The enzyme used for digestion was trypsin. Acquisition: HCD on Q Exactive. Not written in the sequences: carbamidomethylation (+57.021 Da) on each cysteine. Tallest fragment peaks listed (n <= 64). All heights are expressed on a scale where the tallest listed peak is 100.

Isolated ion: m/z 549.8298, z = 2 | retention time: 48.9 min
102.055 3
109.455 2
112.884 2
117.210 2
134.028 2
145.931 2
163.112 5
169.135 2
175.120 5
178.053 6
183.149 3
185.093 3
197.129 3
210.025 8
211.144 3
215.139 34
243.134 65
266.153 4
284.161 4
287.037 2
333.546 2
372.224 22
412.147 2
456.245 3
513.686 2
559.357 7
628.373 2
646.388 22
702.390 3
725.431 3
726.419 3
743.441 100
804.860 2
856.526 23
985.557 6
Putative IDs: {"LELPSSALIR": 0.99}
Modified residues: none
Precursor mass error: +0.5 ppm
Cleavages seen: 5 of 9
Neutral mass: 1097.645 Da
Order not fixed by the main ion series: L1-E2, S6-I9
Annotation:
102.055 3 imm E
109.455 2 unknown
112.884 2 unknown
117.210 2 unknown
134.028 2 unknown
145.931 2 unknown
163.112 5 unknown
169.135 2 unknown
175.120 5 y1
178.053 6 unknown
183.149 3 internal LP-CO
185.093 3 internal PS
197.129 3 unknown
210.025 8 unknown
211.144 3 internal LP
215.139 34 a2
243.134 65 b2
266.153 4 unknown
284.161 4 unknown
287.037 2 unknown
333.546 2 unknown
372.224 22 y7²⁺
412.147 2 unknown
456.245 3 internal PSSAL
513.686 2 unknown
559.357 7 y5
628.373 2 y6-H2O
646.388 22 y6
702.390 3 unknown
725.431 3 y7-H2O
726.419 3 y7-NH3
743.441 100 y7
804.860 2 unknown
856.526 23 y8
985.557 6 unknown